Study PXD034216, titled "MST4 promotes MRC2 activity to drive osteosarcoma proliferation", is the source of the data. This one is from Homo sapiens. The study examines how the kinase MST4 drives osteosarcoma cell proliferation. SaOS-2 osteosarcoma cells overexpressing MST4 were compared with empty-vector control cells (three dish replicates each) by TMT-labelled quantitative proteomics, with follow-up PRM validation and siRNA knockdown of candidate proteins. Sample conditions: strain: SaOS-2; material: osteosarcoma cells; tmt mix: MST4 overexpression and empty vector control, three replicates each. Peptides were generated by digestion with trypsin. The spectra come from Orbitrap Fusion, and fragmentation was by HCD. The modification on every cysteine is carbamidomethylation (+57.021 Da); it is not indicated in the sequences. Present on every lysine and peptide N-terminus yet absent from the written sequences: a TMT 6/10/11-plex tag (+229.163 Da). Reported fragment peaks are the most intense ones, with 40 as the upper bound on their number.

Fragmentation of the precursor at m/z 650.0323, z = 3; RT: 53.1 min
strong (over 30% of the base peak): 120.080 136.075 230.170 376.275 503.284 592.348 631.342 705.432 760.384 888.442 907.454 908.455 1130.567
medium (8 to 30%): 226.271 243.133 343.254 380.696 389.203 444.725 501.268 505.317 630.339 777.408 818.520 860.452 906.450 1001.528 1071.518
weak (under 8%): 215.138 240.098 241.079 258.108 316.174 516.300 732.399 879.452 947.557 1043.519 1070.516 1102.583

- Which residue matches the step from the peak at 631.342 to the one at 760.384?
  The residue mass of glutamate (E) is 129.043, which matches the gap of 129.042.

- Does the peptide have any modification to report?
  No modifications to list.

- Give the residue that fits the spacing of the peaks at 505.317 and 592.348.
  The separation is 87.031, consistent with serine (S) at residue mass 87.032.

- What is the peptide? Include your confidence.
  LCQEQLELLSEK
Probability: 0.99
Close rivals: none close

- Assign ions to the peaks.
  215.138 int(LE-28), 230.170 whole tag, 240.098 int(QE-18), 243.133 int(LE), 258.108 int(QE), 343.254 b1, 376.275 y1, 503.284 b2, 505.317 y2, 592.348 y3, 631.342 b3, 705.432 y4, 760.384 b4, 818.520 y5, 860.452 a5, 888.442 b5, 947.557 y6, 1001.528 b6, 1130.567 b7

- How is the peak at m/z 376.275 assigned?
  The m/z 376.275 peak is y1, meaning the last residue (K), charge 1+.